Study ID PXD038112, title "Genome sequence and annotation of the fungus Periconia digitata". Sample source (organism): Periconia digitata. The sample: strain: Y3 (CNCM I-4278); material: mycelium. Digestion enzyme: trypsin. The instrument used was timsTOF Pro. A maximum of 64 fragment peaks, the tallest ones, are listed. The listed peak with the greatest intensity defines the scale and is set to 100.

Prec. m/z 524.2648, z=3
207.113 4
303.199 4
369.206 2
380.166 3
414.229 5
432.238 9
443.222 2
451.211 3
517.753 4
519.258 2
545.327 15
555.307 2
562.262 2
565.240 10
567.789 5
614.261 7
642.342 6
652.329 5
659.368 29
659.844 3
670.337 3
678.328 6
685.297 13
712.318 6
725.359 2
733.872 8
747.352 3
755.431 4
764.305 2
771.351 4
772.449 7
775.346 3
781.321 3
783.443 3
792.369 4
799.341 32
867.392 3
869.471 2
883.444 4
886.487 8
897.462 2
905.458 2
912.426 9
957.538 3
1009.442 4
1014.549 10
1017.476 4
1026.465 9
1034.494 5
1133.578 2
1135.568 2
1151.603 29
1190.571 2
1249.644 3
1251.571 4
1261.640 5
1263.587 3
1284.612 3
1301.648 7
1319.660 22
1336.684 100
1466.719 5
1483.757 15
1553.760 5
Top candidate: SFGQHGANLNLEVGK
Probability correct: 0.99
Precursor error: -11.1 ppm | Intensity explained: 78% | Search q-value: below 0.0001 | Source protein: Protein disulfide-isomerase (PDIGIT_LOCUS11602, A0A9W4UND8) | Organism: Periconia digitata | Observed mass: 1569.773 Da
Matched peaks:
207.113 4 a2
303.199 4 y3
369.206 2 unassigned
380.166 3 internal GQHG
414.229 5 y4-H2O
432.238 9 y4
443.222 2 unassigned
451.211 3 unassigned
517.753 4 unassigned
519.258 2 unassigned
545.327 15 y5
555.307 2 unassigned
562.262 2 unassigned
565.240 10 unassigned
567.789 5 y11-NH3^2
614.261 7 b6
642.342 6 y6-NH3
652.329 5 unassigned
659.368 29 y6
659.844 3 y13-H2O^2
670.337 3 unassigned
678.328 6 unassigned
685.297 13 b7
712.318 6 unassigned
725.359 2 unassigned
733.872 8 y14-NH3^2
747.352 3 unassigned
755.431 4 y7-NH3
764.305 2 unassigned
771.351 4 a8
772.449 7 y7
775.346 3 unassigned
781.321 3 b8-H2O
783.443 3 unassigned
792.369 4 unassigned
799.341 32 b8
867.392 3 unassigned
869.471 2 y8-NH3
883.444 4 unassigned
886.487 8 y8
897.462 2 unassigned
905.458 2 unassigned
912.426 9 b9
957.538 3 y9
1009.442 4 b10-NH3
1014.549 10 y10
1017.476 4 unassigned
1026.465 9 b10
1034.494 5 unassigned
1133.578 2 y11-H2O
1135.568 2 unassigned
1151.603 29 y11
1190.571 2 unassigned
1249.644 3 unassigned
1251.571 4 b12-NH3
1261.640 5 y12-H2O
1263.587 3 unassigned
1284.612 3 unassigned
1301.648 7 unassigned
1319.660 22 y13-NH3
1336.684 100 y13
1466.719 5 y14-NH3
1483.757 15 y14
1553.760 5 unassigned